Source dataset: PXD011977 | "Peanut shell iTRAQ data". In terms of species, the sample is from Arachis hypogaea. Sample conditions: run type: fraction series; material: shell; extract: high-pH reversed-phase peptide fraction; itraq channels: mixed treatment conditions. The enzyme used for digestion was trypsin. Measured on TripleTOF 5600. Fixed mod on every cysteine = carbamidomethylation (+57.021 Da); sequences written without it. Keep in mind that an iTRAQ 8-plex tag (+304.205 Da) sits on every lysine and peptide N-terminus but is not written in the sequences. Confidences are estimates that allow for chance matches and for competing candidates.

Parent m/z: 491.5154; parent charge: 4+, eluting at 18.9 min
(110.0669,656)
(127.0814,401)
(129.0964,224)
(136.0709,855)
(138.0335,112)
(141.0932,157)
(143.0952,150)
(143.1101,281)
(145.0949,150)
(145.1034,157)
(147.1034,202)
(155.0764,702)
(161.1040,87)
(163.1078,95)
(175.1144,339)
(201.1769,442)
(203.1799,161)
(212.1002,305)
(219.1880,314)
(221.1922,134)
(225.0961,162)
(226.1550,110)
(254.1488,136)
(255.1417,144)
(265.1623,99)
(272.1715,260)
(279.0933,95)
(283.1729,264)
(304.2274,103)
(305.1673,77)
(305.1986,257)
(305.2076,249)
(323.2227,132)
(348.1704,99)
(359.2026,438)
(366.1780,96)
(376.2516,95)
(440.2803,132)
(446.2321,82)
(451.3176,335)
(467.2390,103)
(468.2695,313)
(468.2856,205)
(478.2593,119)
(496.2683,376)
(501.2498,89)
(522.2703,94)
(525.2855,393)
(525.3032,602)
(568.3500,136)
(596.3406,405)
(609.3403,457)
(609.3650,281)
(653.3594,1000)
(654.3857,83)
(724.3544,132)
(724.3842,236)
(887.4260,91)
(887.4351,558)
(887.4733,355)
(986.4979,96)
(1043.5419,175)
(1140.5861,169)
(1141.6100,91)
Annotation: b4 653.36; b2 525.30; y7 887.44; y5 609.34; y3 359.20; b3 596.34; y4 496.27; b1 468.27; y2 272.17; y6 724.38; y9 1043.54; y10 1140.59; y2-NH3 255.14; internal PGV 254.15; a3 568.35; a1 440.28; y4-H2O 478.26; y8 986.50; internal DIH 366.18; y9 2+ 522.27
ID: YGAGIGPGVYDIHSPR
Certainty: 99%
Modified residues: only the fixed ones
Molecular formula: C82[13C]7H135N24[15N]O25
Share of listed intensity explained: 38%
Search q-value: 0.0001
Residues whose order the peaks leave open: I5-G6, P15-R16